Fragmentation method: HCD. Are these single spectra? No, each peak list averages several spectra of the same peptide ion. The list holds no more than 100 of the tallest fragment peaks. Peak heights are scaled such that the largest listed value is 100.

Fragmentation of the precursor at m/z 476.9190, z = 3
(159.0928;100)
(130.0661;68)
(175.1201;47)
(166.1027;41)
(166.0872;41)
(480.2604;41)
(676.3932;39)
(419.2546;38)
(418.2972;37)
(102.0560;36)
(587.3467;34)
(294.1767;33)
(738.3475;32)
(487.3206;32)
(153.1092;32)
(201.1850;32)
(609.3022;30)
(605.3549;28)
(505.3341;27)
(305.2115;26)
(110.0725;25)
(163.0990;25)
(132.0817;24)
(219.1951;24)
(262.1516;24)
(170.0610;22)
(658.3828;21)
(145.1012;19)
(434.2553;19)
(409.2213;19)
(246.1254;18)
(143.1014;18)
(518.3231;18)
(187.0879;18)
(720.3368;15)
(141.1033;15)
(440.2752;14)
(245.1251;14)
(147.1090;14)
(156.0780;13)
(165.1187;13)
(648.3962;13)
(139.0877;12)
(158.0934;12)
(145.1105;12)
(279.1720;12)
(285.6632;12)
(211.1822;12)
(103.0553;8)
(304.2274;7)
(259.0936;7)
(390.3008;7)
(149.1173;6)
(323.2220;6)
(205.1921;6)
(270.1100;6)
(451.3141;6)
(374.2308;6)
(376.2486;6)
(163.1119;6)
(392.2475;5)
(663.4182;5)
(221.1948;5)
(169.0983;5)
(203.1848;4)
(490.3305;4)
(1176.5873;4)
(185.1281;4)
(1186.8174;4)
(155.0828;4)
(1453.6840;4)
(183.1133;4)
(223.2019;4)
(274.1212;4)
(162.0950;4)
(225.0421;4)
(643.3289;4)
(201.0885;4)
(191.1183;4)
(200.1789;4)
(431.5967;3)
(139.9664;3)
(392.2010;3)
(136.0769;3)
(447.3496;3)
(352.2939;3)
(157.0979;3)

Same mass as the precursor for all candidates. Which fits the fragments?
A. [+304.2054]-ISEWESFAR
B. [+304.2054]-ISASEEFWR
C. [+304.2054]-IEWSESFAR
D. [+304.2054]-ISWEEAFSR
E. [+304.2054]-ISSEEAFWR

Candidate D, [+304.2054]-ISWEEAFSR. b and y ions with a match: 5 for A, 4 for B, 4 for C, 8 for D and 3 for E.

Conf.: almost certain, 99%
Fragment assignments: 102.0560 = imm(E), 158.0934 = y1-NH3, 159.0928 = imm(W), 175.1201 = y1, 245.1251 = y2-NH3, 262.1516 = y2, 305.2115 = cleaved tag, 390.3008 = a1, 392.2010 = y3-NH3, 409.2213 = y3, 418.2972 = b1, 480.2604 = y4, 487.3206 = b2-H2O, 505.3341 = b2, 609.3022 = y5, 663.4182 = a3, 720.3368 = y6-H2O, 738.3475 = y6